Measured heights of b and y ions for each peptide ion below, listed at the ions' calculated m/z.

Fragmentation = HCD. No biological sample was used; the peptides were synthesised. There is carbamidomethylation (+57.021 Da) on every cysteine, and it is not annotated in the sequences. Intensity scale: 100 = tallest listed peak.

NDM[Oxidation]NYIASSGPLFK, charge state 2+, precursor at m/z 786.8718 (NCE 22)
147.1128 9 y1
230.0771 4 b2
294.1812 13 y2
377.1125 13 b3
491.1555 12 b4
504.3181 12 y4
561.3395 20 y5
648.3715 19 y6
654.2188 47 b5
672.3369 21 y12²⁺
729.8503 8 y13²⁺
735.4036 48 y7
767.3029 28 b6
806.4407 100 y8
838.3400 12 b7
919.5247 79 y9
925.3720 6 b8
1012.4041 4 b9
1069.4255 3 b10
1082.5880 17 y10
1196.6310 17 y11
1279.5624 3 b12
1343.6664 3 y12
1426.6307 4 b13

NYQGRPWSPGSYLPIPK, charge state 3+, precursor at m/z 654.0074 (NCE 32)
147.1128 13 y1
244.1656 100 y2
278.1135 9 b2
406.1721 7 b3
454.3024 23 y4
486.2816 19 y9²⁺
619.2947 6 b5
777.9250 27 y14²⁺
817.4818 5 y7
841.9543 33 y15²⁺
874.5033 17 y8
902.4268 7 b7
923.4860 6 y16²⁺
971.5560 15 y9
989.4588 11 b8
1058.5880 3 y10

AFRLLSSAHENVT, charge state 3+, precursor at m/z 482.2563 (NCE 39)
110.0706 100 Imm-H
120.0655 55 y1
188.1106 1 b3²⁺
219.1128 2 b2
219.1339 1 y2
301.1947 1 b5²⁺
344.7107 1 b6²⁺
375.2139 12 b3
388.2267 1 b7²⁺
423.7452 1 b8²⁺
488.2980 5 b4
492.2747 26 b9²⁺
556.7960 24 b10²⁺
601.3820 6 b5
613.8174 19 b11²⁺
613.8280 19 y11²⁺
663.3517 1 b12²⁺
688.4141 3 b6
775.4461 11 b7
846.4832 70 b8
983.5421 4 b9

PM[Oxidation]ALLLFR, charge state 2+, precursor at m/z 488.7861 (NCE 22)
175.1190 10 y1
245.0954 88 b2
316.1326 29 b3
322.1874 13 y2
429.2166 23 b4
435.2714 23 y3
440.2597 19 y7²⁺
542.3007 14 b5
548.3555 26 y4
655.3848 7 b6
661.4396 26 y5
732.4767 100 y6
802.4532 6 b7
879.5121 27 y7

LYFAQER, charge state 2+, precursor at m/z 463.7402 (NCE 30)
175.1190 8 y1
277.1547 15 b2
304.1616 2 y2
325.6665 2 y5²⁺
407.1981 1 y6²⁺
424.2231 1 b3
432.2201 9 y3
503.2572 28 y4
650.3256 100 y5
813.3890 22 y6